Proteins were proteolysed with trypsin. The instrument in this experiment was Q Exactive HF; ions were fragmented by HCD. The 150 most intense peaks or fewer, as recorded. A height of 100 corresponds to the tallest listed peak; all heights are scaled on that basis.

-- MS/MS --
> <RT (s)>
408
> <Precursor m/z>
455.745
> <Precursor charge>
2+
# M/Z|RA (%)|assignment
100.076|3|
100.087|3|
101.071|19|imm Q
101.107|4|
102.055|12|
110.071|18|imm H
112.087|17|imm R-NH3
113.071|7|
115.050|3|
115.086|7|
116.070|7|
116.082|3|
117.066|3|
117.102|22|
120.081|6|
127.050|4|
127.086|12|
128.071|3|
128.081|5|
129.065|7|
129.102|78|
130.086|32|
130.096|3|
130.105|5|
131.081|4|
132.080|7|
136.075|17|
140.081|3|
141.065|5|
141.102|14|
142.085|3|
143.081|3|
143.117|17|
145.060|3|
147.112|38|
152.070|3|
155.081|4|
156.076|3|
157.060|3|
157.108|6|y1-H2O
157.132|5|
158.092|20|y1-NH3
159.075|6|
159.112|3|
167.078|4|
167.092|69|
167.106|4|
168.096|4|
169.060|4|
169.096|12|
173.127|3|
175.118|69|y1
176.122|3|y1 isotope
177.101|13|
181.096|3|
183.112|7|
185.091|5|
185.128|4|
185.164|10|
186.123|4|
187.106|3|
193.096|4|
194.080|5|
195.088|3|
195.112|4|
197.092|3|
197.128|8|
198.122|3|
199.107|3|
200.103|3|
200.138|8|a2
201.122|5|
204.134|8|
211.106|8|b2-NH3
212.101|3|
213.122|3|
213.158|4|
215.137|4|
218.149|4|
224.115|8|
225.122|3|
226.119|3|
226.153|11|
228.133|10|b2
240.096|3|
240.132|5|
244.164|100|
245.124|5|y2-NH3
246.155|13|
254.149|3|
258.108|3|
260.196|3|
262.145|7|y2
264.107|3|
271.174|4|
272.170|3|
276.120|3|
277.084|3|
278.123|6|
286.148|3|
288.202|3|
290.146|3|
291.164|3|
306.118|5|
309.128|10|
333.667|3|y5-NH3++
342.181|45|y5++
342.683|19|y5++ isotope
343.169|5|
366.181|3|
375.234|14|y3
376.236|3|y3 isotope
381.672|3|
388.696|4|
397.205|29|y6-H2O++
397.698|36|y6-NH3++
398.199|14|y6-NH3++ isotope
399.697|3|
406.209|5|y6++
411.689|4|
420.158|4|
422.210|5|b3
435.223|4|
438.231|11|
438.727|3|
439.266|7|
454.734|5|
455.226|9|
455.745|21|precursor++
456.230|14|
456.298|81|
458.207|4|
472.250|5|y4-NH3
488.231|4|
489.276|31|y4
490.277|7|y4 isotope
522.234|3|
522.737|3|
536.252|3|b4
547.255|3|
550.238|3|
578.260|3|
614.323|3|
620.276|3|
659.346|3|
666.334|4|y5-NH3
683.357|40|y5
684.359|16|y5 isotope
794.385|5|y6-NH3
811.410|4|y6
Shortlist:
1) VQH[Carbamidomethyl]NLSR	0.90
Modified residues: carbamidomethylation on H3; Calculated mass: 909.4781 Da; Share of listed intensity explained: 34%; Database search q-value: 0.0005; Measured neutral mass: 909.475 Da; Order not shown by the fragments: none